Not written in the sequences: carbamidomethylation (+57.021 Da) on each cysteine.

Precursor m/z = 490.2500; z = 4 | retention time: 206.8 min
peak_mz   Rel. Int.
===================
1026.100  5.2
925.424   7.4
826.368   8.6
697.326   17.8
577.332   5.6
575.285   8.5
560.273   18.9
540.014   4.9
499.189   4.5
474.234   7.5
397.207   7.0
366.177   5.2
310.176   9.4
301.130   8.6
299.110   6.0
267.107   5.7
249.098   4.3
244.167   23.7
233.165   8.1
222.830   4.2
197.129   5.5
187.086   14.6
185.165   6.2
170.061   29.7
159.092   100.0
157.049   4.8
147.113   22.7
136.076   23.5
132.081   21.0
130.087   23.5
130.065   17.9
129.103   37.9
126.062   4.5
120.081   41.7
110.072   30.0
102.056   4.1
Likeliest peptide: KFDTLWQLVEHYSYK isolated at M+1 - moderate; alternatively KFDTLWQ(deam)LVEHYSYK - very weak
Either deamidation, or the instrument picked a heavier isotope.
From protein: Tyrosine-protein kinase SYK (SYK, P43405)
Position in protein: 233-247
Species: Homo sapiens
Measured neutral mass: 1956.971 Da (M+1 peak)
Annotation (first sequence): 159.092 is imm(W); 120.081 is imm(F); 129.103 is y1-H2O+; 110.072 is imm(H); 136.076 is imm(Y); 130.087 is y1-NH3+; 147.113 is y1+; 560.273 is y4+; 697.326 is y5+; 310.176 is y2+; 301.130 is int. HY; 826.368 is y6+; 575.285 is y9-NH3++; 474.234 is b4-H2O+; 925.424 is y7+; 397.207 is y3+; 267.107 is int. EH; 366.177 is int. VEH; 249.098 is int. EH-H2O; 102.056 is imm(E)

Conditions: Organism of origin: Homo sapiens. Recorded for this sample: material: peripheral blood mononuclear cells; treatment: untreated control; extract: cytoplasmic proteins; method: LC-MS/MS, Q Exactive. Protease: trypsin. Ions fragmented via HCD.